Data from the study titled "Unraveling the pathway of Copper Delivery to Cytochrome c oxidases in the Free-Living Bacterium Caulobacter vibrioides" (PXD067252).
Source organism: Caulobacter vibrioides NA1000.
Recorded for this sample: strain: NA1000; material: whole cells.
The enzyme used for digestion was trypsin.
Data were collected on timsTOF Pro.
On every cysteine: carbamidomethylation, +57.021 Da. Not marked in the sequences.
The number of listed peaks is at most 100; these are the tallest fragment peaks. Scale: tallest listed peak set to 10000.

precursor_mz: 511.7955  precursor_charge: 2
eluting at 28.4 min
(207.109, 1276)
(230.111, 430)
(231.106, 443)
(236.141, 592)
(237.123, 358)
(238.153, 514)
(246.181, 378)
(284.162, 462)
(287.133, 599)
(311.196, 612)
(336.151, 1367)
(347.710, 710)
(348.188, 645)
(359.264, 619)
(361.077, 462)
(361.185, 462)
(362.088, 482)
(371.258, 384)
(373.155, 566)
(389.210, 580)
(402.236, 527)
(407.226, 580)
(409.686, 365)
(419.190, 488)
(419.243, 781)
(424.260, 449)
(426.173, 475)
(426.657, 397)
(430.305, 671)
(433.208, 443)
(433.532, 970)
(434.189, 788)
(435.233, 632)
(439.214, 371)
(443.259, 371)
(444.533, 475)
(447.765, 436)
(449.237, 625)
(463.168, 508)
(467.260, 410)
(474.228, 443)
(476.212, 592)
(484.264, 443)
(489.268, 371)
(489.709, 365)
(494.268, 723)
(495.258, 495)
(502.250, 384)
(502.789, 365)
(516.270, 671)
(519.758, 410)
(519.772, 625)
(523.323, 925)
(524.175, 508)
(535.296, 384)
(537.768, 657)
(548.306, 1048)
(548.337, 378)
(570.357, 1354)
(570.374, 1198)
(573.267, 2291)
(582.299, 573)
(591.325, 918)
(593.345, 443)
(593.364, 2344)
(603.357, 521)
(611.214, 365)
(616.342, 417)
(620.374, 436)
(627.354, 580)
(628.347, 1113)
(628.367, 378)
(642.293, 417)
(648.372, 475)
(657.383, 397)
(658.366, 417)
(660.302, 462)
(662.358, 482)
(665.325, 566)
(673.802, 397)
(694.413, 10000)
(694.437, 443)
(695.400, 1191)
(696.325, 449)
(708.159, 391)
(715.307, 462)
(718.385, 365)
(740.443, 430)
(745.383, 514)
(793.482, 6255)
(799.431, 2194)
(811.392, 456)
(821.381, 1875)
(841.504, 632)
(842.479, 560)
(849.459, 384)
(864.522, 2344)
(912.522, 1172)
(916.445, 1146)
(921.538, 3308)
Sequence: TGAVTYAIVK
Confidence in the match: almost certain
Mods: none; Formula: C47H79N11O14; Calculated mass: 1021.5808 Da; Precursor mass error: -4.2 ppm; Backbone bonds with an ion: 8 of 9; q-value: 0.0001; Organism: Caulobacter vibrioides; Residues whose order the peaks leave open: V9-K10
Interpreted peaks: 230.111: b3; 246.181: y2; 347.710: y6++; 359.264: y3; 430.305: y4; 449.237: internal TYAI; 502.789: p-H2O++; 593.364: y5; 694.413: y6; 793.482: y7; 864.522: y8; 921.538: y9